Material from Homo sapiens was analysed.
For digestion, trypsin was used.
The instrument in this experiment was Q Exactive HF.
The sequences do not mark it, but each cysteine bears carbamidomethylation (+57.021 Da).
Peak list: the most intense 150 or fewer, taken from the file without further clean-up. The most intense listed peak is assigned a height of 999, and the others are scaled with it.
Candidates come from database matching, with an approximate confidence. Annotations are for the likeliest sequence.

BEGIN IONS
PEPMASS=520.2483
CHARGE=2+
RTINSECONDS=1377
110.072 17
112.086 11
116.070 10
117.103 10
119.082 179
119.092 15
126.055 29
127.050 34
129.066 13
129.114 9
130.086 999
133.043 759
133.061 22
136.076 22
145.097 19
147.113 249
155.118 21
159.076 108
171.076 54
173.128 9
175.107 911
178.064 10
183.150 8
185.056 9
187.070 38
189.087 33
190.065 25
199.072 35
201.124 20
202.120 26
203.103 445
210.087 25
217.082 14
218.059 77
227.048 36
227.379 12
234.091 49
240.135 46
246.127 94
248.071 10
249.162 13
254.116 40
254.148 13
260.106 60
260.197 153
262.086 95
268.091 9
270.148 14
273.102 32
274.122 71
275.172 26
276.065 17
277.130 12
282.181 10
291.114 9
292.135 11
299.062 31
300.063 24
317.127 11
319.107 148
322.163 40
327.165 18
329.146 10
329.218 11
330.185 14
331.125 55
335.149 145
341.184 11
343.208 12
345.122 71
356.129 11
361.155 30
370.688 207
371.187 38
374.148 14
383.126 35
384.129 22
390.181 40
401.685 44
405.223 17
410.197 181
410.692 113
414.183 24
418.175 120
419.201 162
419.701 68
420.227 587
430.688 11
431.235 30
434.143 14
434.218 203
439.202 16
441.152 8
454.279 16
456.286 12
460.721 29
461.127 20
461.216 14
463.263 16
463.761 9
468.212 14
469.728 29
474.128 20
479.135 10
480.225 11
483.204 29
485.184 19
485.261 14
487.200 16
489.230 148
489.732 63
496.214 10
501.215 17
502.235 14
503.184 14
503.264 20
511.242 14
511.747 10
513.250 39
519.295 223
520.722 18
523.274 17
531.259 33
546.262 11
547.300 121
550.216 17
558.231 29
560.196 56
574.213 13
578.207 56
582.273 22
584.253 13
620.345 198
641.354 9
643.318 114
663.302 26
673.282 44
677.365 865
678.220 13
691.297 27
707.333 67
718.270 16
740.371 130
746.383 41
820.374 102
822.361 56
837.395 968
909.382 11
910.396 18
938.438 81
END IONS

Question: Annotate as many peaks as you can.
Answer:
147.11	y1 +K
260.20	y2 +L
420.23	y3 +C
620.35	y5 +TV
677.37	y6 +G
837.40	y7 +C
419.20	y7^2+
938.44	y8 +T
469.73	y8^2+
203.10	b2 +TT
130.09	y1-NH3
820.37	y7-NH3
410.20	y7-H2O^2+
410.69	y7-NH3^2+
460.72	y8-H2O^2+
461.22	y8-NH3^2+
345.12	b3-H2O
175.11	a2
511.24	precursor-H2O^2+
159.08	int(GT)
173.13	int(TV-CO)
190.07	int(CG-CO)
201.12	int(TV)
218.06	int(CG)
234.09	int(TC-CO)
246.13	int(CL-CO)
260.11	int(VC)
262.09	int(TC)
274.12	int(CL)
319.11	int(TCG)
361.16	int(TVC)
418.18	int(CGTV)
133.04	immonium C(cam)
419.70	y7^2+ isotope
511.75	precursor-H2O^2+ isotope

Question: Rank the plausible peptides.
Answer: {"TTCGTVCLK": "99%"}
Probable co-eluting peptide: ESDCLVCR/2 at m/z 519.72, with b2 217.08, y2 335.15, y3 434.22, y4 547.30, y5 707.33, y6 822.36